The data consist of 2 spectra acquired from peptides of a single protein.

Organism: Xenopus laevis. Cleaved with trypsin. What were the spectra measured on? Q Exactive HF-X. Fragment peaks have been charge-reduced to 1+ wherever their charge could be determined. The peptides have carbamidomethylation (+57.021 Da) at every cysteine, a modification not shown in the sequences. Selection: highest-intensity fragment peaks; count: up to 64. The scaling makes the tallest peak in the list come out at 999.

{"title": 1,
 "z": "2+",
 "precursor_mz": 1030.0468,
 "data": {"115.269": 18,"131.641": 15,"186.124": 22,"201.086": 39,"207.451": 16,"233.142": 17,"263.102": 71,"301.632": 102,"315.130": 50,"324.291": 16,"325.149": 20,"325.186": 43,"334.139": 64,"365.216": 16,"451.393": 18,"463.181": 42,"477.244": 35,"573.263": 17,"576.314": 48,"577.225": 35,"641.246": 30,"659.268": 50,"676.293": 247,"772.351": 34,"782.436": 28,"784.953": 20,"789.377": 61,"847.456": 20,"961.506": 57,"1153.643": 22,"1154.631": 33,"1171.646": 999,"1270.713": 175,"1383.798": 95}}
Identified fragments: 201.086 -> internal-AE, 263.102 -> b2, 315.130 -> internal-AEN, 325.186 -> internal-PLN, 334.139 -> b3, 463.181 -> b4, 477.244 -> y4, 576.314 -> y5, 577.225 -> b5, 659.268 -> b6-NH3, 676.293 -> b6, 772.351 -> b7-NH3, 789.377 -> b7, 961.506 -> y9, 1153.643 -> y11-H2O, 1171.646 -> y11, 1270.713 -> y12, 1383.798 -> y13
Putative IDs:
1. DFAENVLVPLNTGIVSGWK, 99%

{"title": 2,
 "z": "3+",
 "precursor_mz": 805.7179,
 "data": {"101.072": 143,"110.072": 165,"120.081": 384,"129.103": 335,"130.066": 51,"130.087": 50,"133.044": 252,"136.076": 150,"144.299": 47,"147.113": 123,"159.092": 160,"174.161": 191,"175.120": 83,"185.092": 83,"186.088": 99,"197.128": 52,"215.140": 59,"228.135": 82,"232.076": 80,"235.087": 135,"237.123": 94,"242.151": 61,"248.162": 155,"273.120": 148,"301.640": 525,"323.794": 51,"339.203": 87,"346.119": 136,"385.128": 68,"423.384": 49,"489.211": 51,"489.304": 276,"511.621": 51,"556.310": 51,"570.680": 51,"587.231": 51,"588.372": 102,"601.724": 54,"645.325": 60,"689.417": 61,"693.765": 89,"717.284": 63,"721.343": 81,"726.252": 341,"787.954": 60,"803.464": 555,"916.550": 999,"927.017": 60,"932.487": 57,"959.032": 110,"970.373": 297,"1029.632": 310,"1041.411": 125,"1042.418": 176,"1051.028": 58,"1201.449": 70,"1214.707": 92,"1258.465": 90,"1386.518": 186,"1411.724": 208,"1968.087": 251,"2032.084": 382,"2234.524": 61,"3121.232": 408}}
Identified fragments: 101.072 -> imm. Q, 110.072 -> imm. H, 120.081 -> imm. F, 129.103 -> y1-H2O, 130.087 -> y1-NH3, 133.044 -> imm. C(cam), 147.113 -> y1, 186.088 -> internal-GQ, 197.128 -> internal-IT-H2O, 215.140 -> internal-IT, 228.135 -> internal-LN, 232.076 -> internal-AC, 242.151 -> internal-QI, 248.162 -> y2, 346.119 -> internal-CGQ, 385.128 -> b3, 489.304 -> y5, 588.372 -> y6, 689.417 -> y7, 693.765 -> b12++, 726.252 -> b6, 803.464 -> y8, 916.550 -> y9, 970.373 -> b8, 1029.632 -> y10, 1041.411 -> b9, 1201.449 -> b10, 1214.707 -> y12, 1258.465 -> b11, 1386.518 -> b12
Putative IDs:
1. SCHPEDPFACGQILNTVGAITK, 99%

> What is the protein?
Vitamin K-dependent protein Z (proz.L, A0A1L8HH14).

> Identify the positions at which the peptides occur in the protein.
SCHPEDPFACGQILNTVGAITK (166-187), DFAENVLVPLNTGIVSGWK (297-315).

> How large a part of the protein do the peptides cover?
41 of 415 residues; coverage 10%.